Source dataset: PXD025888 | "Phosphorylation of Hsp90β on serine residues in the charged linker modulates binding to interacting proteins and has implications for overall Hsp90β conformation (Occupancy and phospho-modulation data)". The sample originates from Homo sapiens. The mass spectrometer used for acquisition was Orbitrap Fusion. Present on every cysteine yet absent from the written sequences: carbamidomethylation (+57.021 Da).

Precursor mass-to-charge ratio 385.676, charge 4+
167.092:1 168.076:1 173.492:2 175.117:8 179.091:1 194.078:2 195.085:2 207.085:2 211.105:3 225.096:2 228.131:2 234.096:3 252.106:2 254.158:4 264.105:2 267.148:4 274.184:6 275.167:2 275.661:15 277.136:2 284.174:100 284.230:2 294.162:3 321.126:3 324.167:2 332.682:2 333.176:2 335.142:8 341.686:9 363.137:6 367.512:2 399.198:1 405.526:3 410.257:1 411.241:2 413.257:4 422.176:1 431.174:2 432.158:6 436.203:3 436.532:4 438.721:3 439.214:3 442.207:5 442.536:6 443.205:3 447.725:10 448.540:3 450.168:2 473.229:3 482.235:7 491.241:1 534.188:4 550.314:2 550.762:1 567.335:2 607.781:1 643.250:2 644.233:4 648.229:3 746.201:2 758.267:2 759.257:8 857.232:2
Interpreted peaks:
y1 +R	175.117
y2 +V	274.184
y4 +HR	567.335
y4 2+	284.174
y5 2+ +D	341.686
y6 2+ +D	399.198
y7 2+ +P	447.725
b2 +VQ	228.131
y3-NH3	413.257
y4-NH3	550.314
y4-NH3 2+	275.661
y5-H2O 2+	332.682
y5-NH3 2+	333.176
y7-H2O 2+	438.721
y7-NH3 2+	439.214
y8-H3PO4 2+	482.235
y9-H3PO4 2+	550.762
y11-H3PO4 2+	607.781
b2-NH3	211.105
b7-H2O 2+	363.137
internal GH-CO	167.092
internal GH	195.085
internal GGH	252.106
internal HR	294.162
Matches:
- VQGGHS(+79.97)PDDHRVR, high, 99%
Theoretical neutral mass: 1538.6740 Da
Bond coverage: 7 of 12
Source protein: BCLAF1 and THRAP3 family member 3 (BCLAF3, A2AJT9)
Position in protein: 134-146
Species: Homo sapiens
Neutral mass: 1538.675 Da